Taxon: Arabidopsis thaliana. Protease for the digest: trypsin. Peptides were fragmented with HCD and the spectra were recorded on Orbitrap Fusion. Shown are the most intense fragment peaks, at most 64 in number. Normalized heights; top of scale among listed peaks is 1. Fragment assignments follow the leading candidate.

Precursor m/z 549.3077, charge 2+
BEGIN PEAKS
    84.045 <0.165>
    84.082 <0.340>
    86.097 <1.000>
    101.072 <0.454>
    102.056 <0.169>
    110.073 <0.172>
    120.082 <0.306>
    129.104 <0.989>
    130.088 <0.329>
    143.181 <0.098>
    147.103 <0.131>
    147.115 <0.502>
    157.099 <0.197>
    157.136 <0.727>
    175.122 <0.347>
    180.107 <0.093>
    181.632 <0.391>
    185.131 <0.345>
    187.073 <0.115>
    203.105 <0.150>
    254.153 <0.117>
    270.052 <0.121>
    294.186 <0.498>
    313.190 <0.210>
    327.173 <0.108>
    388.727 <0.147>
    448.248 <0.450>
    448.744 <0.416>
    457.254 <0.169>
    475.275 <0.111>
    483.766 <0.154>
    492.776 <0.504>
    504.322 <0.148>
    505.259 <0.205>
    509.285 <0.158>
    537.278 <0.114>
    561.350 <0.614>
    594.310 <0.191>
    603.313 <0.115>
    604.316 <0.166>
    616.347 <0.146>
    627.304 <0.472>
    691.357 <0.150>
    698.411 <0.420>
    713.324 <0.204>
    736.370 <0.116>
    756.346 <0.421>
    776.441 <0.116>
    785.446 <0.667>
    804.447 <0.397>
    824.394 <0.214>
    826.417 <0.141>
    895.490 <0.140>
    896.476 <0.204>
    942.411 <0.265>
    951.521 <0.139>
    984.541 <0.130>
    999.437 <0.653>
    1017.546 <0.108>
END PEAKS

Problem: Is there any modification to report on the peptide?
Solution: No, there is none to report.

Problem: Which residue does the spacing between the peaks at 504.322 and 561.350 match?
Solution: The gap equals 57.028 and corresponds to glycine (G), which has a residue mass of 57.021.

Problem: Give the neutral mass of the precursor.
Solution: Computed: 1096.601 Da. Method: (m/z − 1.00728) × 2.

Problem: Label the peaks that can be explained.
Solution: 147.115 [y_1 +K], 294.186 [y_2 +F], 504.322 [y_4 +PI], 561.350 [y_5 +G], 698.411 [y_6 +H], 785.446 [y_7 +S], 457.254 [y_8²⁺ +Q], 984.541 [y_9 +A], 492.776 [y_9²⁺], 185.131 [b_2 +LA], 313.190 [b_3 +Q], 537.278 [b_5 +SH], 594.310 [b_6 +G], 691.357 [b_7 +P], 804.447 [b_8 +I], 951.521 [b_9 +F], 129.104 [y_1-H2O], 130.088 [y_1-NH3], 895.490 [y_8-H2O], 896.476 [y_8-NH3], 448.248 [y_8-H2O²⁺], 448.744 [y_8-NH3²⁺], 483.766 [y_9-H2O²⁺], 157.136 [a_2], 84.045 [imm Q-NH3], 84.082 [imm K-NH3], 86.097 [imm L/I], 101.072 [imm Q], 110.073 [imm H], 120.082 [imm F]

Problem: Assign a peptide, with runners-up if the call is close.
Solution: LAQSHGPIFK
Confidence in the match: 0.99
Probably co-isolated: VGGEEGYTMR (2+, m/z 549.75): 157.099 [b_2], 175.122 [y_1], 627.304 [y_5], 756.346 [y_6], 942.411 [y_8], 999.437 [y_9]